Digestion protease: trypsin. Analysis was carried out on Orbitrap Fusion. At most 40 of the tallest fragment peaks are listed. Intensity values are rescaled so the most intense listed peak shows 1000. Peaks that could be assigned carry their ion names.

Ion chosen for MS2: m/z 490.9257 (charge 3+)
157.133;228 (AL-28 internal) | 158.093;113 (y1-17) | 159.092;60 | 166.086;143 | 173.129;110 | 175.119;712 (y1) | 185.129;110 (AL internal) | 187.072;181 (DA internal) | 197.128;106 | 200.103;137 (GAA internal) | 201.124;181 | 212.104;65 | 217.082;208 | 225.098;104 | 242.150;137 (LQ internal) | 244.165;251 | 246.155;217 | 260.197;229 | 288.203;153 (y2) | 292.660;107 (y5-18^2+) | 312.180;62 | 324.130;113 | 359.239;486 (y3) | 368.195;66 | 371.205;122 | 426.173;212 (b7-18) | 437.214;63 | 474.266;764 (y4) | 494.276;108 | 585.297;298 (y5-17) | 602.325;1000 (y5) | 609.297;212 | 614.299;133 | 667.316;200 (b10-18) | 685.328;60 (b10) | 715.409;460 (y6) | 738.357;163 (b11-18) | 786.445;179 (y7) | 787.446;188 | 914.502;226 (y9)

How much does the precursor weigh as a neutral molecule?
The m/z less the proton mass (1.00728), all multiplied by 3, is 1469.755 Da.

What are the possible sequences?
1. GGGGSGALGAALQDALR (99%)

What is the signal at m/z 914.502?
The peak at m/z 914.502 is y9: the last 9 residues (GAALQDALR), charge 1+.